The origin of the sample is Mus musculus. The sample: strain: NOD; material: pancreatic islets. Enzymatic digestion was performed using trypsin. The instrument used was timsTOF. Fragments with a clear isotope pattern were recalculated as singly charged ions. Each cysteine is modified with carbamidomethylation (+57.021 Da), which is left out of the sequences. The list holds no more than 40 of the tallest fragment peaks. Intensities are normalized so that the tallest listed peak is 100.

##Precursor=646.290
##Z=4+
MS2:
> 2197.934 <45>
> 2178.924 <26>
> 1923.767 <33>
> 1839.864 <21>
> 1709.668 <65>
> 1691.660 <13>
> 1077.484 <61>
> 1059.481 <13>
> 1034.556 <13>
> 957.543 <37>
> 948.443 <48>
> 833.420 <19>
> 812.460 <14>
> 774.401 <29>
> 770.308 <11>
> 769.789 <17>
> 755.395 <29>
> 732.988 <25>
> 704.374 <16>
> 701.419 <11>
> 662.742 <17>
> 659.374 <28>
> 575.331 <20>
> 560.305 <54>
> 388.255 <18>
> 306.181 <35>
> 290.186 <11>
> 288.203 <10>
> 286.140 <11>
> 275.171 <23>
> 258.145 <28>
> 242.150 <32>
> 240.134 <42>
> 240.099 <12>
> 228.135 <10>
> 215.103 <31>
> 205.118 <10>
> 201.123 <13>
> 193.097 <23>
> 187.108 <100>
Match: GSLQPGTSHVNEFDSDVDVGDLQK with a potassium ion in place of a proton (+37.956 Da); the site is not settled, 40% / other, 60%
Neutral mass: 2581.131 Da
Peaks accounted for:
| m/z | ion |
|---|---|
| 1709.668 | b16 |
| 560.305 | y5 |
| 240.134 | b3-H2O |
| 1923.767 | b18 |
| 774.401 | y7 |
| 258.145 | b3 |
| 659.374 | y6 |
| 2178.924 | y20-H2O |
| 732.988 | y20³⁺ |
| 275.171 | y2 |
| 388.255 | y3 |
| 1691.660 | b16-H2O |
| 286.140 | int. GDL |